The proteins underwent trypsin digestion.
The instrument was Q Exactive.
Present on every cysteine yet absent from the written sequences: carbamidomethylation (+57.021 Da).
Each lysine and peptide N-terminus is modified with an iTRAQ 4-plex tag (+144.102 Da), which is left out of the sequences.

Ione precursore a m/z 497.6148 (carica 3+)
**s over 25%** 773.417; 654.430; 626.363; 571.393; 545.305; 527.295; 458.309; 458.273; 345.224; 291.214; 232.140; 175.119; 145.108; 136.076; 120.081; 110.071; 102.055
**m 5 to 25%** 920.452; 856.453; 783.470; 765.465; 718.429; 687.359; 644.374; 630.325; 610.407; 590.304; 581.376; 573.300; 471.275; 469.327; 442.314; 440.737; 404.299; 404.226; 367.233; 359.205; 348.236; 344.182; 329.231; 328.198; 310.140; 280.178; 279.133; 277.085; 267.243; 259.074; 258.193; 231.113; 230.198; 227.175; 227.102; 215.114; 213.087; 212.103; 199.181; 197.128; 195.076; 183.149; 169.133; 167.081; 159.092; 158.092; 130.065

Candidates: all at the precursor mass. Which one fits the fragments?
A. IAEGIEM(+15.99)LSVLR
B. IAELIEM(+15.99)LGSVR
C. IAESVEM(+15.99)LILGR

Answer C: IAESVEM(+15.99)LILGR.

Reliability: very strong
Annotation:
175.119 → y_1
232.140 → y_2
345.224 → y_3
458.309 → y_4
571.393 → y_5
718.429 → y_6
258.193 → b_1
329.231 → b_2
458.273 → b_3
545.305 → b_4
644.374 → b_5
773.417 → b_6
920.452 → b_7
158.092 → y_1-17
215.114 → y_2-17
328.198 → y_3-17
654.430 → y_6-64
783.470 → y_7-64
573.300 → y_10-17^2
527.295 → b_4-18
626.363 → b_5-18
856.453 → b_7-64
230.198 → a_1
199.181 → int(LI-28)
227.175 → int(LI)
259.074 → int(EM(+15.99)-18)
277.085 → int(EM(+15.99))
102.055 → imm(E)
145.108 → cleaved tag